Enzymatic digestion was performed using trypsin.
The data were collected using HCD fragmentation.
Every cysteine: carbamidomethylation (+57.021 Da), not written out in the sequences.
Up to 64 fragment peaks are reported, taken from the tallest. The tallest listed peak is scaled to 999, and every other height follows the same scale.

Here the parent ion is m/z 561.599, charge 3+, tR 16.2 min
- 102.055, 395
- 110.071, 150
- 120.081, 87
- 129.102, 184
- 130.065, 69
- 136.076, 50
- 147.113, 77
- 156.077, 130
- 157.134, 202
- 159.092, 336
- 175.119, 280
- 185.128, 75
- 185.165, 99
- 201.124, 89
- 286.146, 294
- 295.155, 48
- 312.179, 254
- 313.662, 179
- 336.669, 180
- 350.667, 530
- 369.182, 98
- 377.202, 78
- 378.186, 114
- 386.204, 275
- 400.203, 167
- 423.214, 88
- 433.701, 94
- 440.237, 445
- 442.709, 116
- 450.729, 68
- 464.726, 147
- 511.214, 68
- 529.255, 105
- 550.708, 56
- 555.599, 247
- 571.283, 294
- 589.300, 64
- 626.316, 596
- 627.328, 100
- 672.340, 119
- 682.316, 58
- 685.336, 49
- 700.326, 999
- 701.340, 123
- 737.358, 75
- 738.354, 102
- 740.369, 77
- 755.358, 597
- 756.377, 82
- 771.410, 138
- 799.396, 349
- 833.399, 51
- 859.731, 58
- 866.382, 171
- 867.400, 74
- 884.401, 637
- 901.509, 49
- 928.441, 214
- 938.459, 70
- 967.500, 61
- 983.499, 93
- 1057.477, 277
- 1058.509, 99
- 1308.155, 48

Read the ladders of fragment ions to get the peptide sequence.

The precursor ion at m/z 561.599 carries charge 3+, so its neutral mass is 1681.775 Da.

y series, C-terminal end first, starting from the mass of water plus a proton (19.018):
y1 175.119: +156.101 = R
y2 312.179: +137.060 = H
y3 440.237: +128.058 = Q
y4 626.316: +186.079 = W
y5 755.358: +129.042 = E
y6 884.401: +129.043 = E
MH+ - last y ion: 798.38 = an open gap

Here is the b series, read from the N-terminus and starting from a proton (1.007):
b? 571.283: +570.276 = an open gap
b? 700.326: +129.043 = E
b? 799.396: +99.070 = V
b? 928.441: +129.045 = E
b? 1057.477: +129.036 = E

Combined: [gap 570.276]EVEEWQHR. These steps give only the mass of each gap.

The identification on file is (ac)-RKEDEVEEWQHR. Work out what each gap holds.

570.276: (ac)-RKED, 570.276 by calculation
Calculated mass 1681.781 Da; observed 1681.775 Da.

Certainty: almost certain
Peaks accounted for:
m/z 175.119: y1
m/z 312.179: y2
m/z 440.237: y3
m/z 626.316: y4
m/z 313.662: y4^2+
m/z 755.358: y5
m/z 378.186: y5^2+
m/z 884.401: y6
m/z 442.709: y6^2+
m/z 571.283: b4
m/z 286.146: b4^2+
m/z 700.326: b5
m/z 350.667: b5^2+
m/z 799.396: b6
m/z 400.203: b6^2+
m/z 928.441: b7
m/z 464.726: b7^2+
m/z 1057.477: b8
m/z 295.155: y2-NH3
m/z 423.214: y3-NH3
m/z 369.182: y5-H2O^2+
m/z 433.701: y6-H2O^2+
m/z 682.316: b5-H2O
m/z 555.599: parent-H2O^3+
m/z 102.055: imm. E
m/z 110.071: imm. H
m/z 159.092: imm. W